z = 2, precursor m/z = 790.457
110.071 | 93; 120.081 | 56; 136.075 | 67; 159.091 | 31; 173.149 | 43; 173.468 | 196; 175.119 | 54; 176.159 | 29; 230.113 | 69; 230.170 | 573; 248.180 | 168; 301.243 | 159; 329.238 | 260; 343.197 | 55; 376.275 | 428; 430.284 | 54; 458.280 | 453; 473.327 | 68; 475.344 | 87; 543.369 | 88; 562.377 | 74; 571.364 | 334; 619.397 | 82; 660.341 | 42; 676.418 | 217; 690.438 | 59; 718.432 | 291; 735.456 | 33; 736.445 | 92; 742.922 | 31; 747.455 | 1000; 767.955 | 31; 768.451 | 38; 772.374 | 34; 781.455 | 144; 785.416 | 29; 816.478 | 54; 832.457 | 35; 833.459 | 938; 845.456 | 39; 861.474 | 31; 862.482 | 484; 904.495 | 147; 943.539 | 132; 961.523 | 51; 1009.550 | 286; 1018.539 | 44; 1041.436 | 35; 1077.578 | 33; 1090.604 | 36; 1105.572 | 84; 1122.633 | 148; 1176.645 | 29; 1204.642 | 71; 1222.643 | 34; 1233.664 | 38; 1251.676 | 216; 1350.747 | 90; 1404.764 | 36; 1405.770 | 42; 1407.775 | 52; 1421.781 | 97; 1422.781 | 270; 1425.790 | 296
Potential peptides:
  [TMT6plex]-VELFN[Deamidated]AGGSVK[TMT6plex] (99%)
Mods: a TMT 6/10/11-plex tag on the N-terminus, deamidation on N5 and a TMT 6/10/11-plex tag on K11
Elemental formula: C66[13C]8H120N14[15N]2O21
Share of listed intensity explained: 74%
Bond coverage: 10 of 10
Protein: Cystathionine beta-synthase (CTHT_0022050, G0S402)
Protein positions: 54-64
Organism: Chaetomium thermophilum
Measured neutral mass: 1578.899 Da
Residues the ladder does not order: none
Explained peaks:
- 376.28: y(1)
- 475.34: y(2)
- 562.38: y(3)
- 619.40: y(4)
- 676.42: y(5)
- 747.46: y(6)
- 862.48: y(7)
- 1009.55: y(8)
- 1122.63: y(9)
- 1251.68: y(10)
- 329.24: b(1)
- 458.28: b(2)
- 571.36: b(3)
- 718.43: b(4)
- 833.46: b(5)
- 904.50: b(6)
- 961.52: b(7)
- 1018.54: b(8)
- 1105.57: b(9)
- 1204.64: b(10)
- 845.46: y(7)-17
- 1233.66: y(10)-18
- 301.24: a(1)
- 430.28: a(2)
- 543.37: a(3)
- 690.44: a(4)
- 1077.58: a(9)
- 1176.65: a(10)
- 781.46: precursor-18^2
- 120.08: immonium F
- 230.17: tag ion

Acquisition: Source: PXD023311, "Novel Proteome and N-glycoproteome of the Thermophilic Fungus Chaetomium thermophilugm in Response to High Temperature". Sample origin: Thermochaetoides thermophila. Experimental condition: strain: CGMCC 3.17990; material: mycelium; medium: CCM medium; time: 3 days growth; temperature: 30, 50 and 55 °C mixed in one TMT set; fraction: 3. Enzyme used for proteolysis: trypsin. Acquisition: HCD on Q Exactive Plus.